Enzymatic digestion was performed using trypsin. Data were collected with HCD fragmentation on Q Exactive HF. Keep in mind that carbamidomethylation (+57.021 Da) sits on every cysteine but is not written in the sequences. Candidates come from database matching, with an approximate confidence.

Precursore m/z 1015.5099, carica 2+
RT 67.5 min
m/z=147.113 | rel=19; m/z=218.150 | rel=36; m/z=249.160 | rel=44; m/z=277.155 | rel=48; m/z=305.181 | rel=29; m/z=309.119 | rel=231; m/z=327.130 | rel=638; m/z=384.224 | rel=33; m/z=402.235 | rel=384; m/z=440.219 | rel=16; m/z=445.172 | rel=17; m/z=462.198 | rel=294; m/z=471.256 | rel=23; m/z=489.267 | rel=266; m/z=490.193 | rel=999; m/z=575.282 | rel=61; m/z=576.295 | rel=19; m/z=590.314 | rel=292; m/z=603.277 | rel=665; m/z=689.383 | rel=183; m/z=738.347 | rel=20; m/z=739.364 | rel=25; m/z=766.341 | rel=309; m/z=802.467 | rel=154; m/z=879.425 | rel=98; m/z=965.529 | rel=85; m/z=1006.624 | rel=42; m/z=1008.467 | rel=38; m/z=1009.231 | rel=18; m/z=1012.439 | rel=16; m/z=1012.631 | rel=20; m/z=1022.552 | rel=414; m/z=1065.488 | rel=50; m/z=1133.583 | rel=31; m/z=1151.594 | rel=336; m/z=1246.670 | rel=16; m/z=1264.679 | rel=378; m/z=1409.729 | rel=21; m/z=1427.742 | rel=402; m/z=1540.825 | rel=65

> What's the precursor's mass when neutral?
Multiplying (m/z − 1.00728) by 2 gives a neutral mass of 2029.005 Da.

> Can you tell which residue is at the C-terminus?
Lysine (K)

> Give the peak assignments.
147.113 y1 +K
218.150 y2 +A
305.181 y3 +S
402.235 y4 +P
489.267 y5 +S
590.314 y6 +T
689.383 y7 +V
802.467 y8 +L
965.529 y9 +Y
1022.552 y10 +G
1151.594 y11 +E
576.295 y11++
1264.679 y12 +L
1427.742 y13 +Y
1540.825 y14 +L
327.130 b3 +(-17.03)-QSQ
490.193 b4 +Y
603.277 b5 +L
766.341 b6 +Y
879.425 b7 +L
1008.467 b8 +E
1065.488 b9 +G
384.224 y4-H2O
471.256 y5-H2O
1133.583 y11-H2O
1246.670 y12-H2O
1409.729 y13-H2O
309.119 b3-H2O
462.198 a4
575.282 a5
738.347 a6
249.160 int. YL-CO
277.155 int. YL
440.219 int. YLY

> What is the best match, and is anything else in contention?
(-17.03)-QSQYLYLEGYLVTSPSAK
How sure: near certain

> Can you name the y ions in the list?
y1, y2, y3, y4, y5, y6, y7, y8, y9, y10, y11, y12, y13 and y14.